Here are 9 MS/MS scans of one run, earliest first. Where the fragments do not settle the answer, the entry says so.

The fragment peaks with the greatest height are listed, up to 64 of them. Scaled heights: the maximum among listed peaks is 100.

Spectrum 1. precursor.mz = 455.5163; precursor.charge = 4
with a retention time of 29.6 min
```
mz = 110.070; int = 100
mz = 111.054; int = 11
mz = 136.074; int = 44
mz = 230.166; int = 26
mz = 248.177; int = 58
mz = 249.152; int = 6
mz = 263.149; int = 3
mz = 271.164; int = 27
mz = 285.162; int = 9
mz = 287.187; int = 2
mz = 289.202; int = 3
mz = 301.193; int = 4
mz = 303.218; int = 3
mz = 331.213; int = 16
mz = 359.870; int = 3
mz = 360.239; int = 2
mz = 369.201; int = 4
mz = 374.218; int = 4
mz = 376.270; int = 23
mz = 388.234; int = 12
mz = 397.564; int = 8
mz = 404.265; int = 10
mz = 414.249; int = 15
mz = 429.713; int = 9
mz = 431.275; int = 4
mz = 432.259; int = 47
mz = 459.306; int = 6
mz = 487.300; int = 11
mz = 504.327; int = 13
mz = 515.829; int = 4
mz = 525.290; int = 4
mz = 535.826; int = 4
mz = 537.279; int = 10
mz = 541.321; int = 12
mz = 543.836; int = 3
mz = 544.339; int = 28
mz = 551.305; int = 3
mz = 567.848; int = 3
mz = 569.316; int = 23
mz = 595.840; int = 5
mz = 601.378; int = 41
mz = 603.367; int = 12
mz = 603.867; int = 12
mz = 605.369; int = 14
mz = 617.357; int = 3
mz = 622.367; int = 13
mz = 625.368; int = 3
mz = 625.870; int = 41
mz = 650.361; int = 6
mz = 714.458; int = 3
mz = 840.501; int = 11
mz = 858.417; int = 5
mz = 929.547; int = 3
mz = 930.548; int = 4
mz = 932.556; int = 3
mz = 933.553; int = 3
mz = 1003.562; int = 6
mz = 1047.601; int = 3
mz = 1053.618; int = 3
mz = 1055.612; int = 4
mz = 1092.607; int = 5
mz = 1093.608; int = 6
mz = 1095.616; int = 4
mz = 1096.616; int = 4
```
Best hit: no confident match
Observed mass: 1818.036 Da

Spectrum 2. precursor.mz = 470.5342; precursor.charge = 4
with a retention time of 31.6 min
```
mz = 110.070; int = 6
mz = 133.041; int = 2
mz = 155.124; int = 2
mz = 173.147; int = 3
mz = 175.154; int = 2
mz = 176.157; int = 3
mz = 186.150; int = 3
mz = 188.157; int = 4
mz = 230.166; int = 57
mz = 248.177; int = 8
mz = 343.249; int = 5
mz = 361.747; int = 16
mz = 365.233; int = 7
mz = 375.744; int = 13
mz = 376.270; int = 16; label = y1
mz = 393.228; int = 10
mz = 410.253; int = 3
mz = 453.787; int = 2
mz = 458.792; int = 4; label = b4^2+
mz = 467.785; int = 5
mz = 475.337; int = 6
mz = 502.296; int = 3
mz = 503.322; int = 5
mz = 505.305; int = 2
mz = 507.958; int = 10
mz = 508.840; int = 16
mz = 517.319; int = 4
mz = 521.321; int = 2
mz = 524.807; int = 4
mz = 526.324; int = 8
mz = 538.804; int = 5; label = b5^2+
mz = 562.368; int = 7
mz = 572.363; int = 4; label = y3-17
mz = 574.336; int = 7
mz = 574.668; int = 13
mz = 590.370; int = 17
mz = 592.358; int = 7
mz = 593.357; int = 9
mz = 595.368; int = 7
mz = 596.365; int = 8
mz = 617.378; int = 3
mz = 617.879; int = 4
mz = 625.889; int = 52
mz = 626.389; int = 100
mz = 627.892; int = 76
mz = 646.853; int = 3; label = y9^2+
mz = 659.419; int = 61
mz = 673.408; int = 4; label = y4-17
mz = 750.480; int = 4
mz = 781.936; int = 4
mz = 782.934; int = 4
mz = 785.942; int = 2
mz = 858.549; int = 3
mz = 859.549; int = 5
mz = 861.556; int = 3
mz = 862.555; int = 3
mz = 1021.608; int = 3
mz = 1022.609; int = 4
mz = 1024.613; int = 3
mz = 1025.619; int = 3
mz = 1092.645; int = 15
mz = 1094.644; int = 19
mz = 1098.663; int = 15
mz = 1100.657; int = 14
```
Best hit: [TMT6plex]-K[TMT6plex]LSEC[Carbamidomethyl]ITGRK[TMT6plex] (confidence 35%)
Observed mass: 1878.108 Da

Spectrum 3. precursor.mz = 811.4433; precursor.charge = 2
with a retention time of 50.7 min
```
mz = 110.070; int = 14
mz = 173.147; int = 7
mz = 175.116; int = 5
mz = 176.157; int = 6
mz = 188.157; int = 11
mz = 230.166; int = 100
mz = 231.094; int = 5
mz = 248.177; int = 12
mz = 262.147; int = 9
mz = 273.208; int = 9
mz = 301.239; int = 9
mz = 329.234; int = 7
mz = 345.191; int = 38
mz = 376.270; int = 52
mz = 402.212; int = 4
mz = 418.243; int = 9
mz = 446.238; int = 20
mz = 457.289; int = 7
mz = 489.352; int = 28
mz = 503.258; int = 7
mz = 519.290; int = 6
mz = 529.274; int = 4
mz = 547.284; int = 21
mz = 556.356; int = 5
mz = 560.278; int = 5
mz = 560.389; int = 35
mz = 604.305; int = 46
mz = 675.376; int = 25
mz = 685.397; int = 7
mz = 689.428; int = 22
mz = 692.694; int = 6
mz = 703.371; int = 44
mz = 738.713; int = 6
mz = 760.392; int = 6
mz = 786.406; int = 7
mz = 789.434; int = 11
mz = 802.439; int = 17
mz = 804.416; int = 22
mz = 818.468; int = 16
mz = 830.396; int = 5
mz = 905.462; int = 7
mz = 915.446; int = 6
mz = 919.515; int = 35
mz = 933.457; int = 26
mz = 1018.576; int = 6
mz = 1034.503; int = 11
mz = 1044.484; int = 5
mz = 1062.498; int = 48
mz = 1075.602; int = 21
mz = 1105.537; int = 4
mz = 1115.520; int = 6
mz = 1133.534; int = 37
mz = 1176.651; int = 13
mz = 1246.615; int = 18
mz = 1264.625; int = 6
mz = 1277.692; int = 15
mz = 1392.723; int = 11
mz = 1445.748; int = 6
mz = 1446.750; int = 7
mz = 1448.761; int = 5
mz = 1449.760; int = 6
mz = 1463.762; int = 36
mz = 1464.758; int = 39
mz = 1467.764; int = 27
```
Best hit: no confident match
Observed mass: 1620.872 Da

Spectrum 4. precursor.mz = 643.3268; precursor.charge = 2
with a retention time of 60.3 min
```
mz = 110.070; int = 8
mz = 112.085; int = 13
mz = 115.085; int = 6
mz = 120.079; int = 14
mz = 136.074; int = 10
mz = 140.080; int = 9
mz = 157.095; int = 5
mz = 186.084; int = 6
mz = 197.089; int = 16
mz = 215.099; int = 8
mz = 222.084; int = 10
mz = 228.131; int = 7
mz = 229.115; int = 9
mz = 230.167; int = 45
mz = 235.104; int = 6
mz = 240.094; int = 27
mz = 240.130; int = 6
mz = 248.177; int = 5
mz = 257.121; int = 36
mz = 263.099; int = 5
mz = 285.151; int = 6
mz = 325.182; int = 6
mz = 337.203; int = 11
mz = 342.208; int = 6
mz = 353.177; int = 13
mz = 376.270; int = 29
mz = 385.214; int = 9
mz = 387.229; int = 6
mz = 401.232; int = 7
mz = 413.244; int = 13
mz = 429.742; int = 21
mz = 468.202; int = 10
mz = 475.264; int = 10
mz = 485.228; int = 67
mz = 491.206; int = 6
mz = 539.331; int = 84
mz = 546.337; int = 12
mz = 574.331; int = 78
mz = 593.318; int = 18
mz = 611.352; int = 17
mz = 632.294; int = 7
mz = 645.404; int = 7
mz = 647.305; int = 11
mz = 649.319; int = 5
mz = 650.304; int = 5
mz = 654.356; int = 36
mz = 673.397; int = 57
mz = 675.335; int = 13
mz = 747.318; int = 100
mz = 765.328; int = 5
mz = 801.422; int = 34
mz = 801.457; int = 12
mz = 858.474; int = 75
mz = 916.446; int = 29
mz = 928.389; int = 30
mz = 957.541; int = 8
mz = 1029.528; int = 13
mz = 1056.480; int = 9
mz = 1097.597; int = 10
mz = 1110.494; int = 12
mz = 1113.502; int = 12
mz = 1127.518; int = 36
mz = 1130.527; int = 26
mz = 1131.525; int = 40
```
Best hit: unknown
Observed mass: 1284.639 Da

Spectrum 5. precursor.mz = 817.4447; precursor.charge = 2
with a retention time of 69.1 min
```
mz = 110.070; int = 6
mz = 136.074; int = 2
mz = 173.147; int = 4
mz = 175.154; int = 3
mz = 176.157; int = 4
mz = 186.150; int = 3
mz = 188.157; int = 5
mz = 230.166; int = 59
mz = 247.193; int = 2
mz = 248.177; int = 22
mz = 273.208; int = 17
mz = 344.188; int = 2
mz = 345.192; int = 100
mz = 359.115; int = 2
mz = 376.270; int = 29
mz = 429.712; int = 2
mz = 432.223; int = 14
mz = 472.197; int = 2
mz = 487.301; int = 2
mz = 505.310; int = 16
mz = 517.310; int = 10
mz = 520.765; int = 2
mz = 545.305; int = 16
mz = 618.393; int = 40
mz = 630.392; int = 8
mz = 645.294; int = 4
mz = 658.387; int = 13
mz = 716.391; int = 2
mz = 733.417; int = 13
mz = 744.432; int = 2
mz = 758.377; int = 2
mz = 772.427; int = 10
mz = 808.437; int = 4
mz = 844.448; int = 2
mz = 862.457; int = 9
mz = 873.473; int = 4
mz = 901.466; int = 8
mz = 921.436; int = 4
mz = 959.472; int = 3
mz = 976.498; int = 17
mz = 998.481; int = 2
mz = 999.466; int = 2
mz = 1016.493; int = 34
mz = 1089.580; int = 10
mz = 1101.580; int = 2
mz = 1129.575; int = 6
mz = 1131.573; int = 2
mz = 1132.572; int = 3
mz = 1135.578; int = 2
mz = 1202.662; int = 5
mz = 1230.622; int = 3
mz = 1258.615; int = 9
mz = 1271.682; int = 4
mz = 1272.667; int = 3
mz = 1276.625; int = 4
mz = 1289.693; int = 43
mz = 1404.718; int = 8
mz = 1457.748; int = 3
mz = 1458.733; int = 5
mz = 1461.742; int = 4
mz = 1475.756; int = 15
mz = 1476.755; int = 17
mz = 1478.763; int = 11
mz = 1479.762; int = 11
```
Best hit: no peptide assigned
Observed mass: 1632.875 Da

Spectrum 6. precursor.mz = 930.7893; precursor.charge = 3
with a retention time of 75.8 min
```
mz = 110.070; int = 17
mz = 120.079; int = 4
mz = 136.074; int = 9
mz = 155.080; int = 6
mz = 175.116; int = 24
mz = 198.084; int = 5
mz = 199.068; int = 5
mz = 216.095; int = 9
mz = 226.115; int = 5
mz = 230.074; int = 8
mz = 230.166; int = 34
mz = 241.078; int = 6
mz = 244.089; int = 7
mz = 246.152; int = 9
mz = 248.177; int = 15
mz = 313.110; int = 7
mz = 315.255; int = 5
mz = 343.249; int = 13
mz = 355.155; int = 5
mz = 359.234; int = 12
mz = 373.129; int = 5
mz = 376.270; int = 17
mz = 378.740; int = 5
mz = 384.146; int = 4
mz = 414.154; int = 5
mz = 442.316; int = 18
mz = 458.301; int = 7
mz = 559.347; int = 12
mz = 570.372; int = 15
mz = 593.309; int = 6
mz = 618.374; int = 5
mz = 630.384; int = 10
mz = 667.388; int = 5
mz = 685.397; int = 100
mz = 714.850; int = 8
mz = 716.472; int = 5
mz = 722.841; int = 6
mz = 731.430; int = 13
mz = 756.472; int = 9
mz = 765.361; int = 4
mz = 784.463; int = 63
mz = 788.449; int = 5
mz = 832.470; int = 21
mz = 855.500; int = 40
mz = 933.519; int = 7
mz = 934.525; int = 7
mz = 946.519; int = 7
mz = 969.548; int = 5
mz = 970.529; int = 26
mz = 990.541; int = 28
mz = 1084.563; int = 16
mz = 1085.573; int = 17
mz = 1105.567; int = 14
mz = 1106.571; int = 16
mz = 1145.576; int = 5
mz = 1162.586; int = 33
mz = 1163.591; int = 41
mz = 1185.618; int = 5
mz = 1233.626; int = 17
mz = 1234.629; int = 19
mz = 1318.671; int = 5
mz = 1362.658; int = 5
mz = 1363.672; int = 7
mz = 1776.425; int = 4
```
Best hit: no reliable match
Observed mass: 2789.346 Da

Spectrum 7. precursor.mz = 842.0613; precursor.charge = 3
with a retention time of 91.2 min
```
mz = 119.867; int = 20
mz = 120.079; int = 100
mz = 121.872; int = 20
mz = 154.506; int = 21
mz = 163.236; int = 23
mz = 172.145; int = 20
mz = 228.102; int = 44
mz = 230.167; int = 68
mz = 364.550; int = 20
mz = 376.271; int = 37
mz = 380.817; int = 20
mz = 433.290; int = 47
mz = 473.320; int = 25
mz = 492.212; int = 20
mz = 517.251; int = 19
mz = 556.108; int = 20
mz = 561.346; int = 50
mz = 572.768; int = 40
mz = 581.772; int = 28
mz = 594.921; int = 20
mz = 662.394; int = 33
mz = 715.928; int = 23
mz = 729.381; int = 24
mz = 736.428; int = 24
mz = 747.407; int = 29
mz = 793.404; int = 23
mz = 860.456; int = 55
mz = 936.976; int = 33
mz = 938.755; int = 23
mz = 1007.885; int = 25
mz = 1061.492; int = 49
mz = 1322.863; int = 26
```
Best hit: unknown
Observed mass: 2523.162 Da

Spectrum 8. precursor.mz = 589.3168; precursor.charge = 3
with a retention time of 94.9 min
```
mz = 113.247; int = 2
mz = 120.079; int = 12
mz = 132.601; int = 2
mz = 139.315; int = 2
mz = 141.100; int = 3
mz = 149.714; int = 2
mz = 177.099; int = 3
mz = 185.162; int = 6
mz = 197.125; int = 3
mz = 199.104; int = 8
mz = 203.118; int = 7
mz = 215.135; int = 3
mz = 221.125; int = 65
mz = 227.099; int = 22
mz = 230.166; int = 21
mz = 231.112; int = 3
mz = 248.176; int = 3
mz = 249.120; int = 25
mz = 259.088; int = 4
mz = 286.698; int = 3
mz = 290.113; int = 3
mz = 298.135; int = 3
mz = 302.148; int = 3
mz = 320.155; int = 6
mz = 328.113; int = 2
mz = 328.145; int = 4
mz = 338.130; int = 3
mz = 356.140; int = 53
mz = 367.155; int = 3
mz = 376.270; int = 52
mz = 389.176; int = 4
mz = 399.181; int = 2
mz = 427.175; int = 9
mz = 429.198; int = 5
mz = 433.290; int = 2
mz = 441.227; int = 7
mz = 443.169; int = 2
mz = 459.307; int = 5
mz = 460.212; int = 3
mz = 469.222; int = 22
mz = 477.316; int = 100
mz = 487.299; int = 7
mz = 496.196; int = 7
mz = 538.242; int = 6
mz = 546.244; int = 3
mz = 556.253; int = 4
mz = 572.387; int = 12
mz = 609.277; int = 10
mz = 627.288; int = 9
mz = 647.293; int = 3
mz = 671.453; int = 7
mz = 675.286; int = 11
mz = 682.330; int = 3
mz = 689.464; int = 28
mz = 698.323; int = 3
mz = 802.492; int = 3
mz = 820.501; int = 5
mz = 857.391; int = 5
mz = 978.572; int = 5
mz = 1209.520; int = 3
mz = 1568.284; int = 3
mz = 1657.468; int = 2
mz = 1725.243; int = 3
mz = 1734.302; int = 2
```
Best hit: none found
Observed mass: 1764.929 Da

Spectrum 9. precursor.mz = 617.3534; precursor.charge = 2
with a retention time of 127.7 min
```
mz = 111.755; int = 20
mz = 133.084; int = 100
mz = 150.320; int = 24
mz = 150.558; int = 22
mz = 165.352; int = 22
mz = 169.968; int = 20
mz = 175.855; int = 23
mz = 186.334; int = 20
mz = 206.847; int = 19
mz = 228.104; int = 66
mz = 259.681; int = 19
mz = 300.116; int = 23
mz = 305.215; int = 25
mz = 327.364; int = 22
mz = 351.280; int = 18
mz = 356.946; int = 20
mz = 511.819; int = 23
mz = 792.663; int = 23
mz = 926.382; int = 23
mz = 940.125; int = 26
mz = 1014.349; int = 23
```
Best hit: unidentified
Observed mass: 1232.692 Da

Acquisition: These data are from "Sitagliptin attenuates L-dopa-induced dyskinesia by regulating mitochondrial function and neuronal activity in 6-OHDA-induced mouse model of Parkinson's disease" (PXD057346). Sample: Mus musculus. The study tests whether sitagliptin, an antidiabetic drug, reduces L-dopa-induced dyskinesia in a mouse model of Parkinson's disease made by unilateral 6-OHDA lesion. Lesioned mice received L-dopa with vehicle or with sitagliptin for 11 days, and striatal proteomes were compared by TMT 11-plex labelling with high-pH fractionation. Experimental condition: run type: fraction series; material: striatum; mixed conditions: vehicle + L-dopa and sitagliptin + L-dopa; fraction: fraction 01. The protein sample was treated with trypsin for digestion. Mass spectrometer Orbitrap Exploris 240, fragmentation HCD.